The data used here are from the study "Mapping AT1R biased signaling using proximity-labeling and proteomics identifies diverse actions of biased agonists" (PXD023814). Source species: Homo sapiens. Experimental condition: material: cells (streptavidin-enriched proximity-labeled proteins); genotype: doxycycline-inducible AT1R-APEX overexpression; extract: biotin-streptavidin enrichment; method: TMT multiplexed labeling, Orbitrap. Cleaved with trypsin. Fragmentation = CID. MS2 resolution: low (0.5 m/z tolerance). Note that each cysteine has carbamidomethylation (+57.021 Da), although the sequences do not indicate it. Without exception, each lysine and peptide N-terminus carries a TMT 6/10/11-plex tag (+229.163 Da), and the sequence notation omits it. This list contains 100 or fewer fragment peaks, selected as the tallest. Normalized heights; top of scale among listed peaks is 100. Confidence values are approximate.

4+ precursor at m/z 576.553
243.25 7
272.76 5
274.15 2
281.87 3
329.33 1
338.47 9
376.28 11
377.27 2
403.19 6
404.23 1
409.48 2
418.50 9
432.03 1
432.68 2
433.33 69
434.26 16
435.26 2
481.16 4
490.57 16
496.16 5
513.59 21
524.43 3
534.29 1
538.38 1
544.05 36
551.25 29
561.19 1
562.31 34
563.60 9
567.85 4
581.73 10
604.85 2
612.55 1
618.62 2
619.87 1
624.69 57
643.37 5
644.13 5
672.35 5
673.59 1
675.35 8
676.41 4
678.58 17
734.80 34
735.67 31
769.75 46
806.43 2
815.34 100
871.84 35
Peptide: CGILHPGEDFLCLEGK, 65%; CGIIHPGEDFLCLEGK, 30%
I/L variants: identical fragment masses.
Precursor neutral mass: 2302.183 Da
Fragment matches (top candidate): y1 (376.28), y2 (433.33), y3 (562.31), y3^2 (281.87), y4 (675.35), y4^2 (338.47), y5^2 (418.50), b9^2 (604.85), b10^2 (678.58), b11^2 (734.80), b12^2 (815.34), b13^2 (871.84), y1 13C (377.27), y2 13C (434.26), y4 13C (676.41)